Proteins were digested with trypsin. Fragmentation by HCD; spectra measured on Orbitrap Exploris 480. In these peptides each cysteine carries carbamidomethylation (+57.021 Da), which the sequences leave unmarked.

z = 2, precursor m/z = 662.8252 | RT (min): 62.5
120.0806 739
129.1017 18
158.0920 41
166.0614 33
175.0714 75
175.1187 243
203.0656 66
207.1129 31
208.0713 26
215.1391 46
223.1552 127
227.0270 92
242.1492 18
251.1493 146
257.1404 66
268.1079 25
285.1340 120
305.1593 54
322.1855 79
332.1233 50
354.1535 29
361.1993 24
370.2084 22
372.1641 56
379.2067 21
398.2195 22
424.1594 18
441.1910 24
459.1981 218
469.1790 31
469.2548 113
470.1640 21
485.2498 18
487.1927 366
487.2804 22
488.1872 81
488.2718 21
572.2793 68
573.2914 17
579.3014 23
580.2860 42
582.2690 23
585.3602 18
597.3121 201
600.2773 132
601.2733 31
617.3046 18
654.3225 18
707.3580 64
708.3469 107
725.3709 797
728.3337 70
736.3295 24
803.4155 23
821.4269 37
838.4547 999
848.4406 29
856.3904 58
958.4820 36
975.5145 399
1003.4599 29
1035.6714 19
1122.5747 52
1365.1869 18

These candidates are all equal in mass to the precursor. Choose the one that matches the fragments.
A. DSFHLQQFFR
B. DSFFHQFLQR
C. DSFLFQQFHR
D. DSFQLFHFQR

Candidate A, DSFHLQQFFR.

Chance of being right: 99%
Peak identities:
m/z 175.12: y1
m/z 322.19: y2
m/z 469.25: y3
m/z 597.31: y4
m/z 725.37: y5
m/z 838.45: y6
m/z 975.51: y7
m/z 1122.57: y8
m/z 203.07: b2
m/z 487.19: b4
m/z 600.28: b5
m/z 728.33: b6
m/z 856.39: b7
m/z 1003.46: b8
m/z 158.09: y1-NH3
m/z 305.16: y2-NH3
m/z 579.30: y4-H2O
m/z 580.29: y4-NH3
m/z 708.35: y5-NH3
m/z 821.43: y6-NH3
m/z 958.48: y7-NH3
m/z 332.12: b3-H2O
m/z 469.18: b4-H2O
m/z 582.27: b5-H2O
m/z 175.07: a2
m/z 459.20: a4
m/z 572.28: a5
m/z 223.16: int. HL-CO
m/z 242.15: int. LQ
m/z 251.15: int. HL
m/z 257.14: int. FH-CO
m/z 285.13: int. FH
m/z 354.15: int. SFH-H2O
m/z 370.21: int. LQQ
m/z 372.16: int. SFH
m/z 379.21: int. HLQ
m/z 398.22: int. FHL
m/z 485.25: int. SFHL
m/z 120.08: F immonium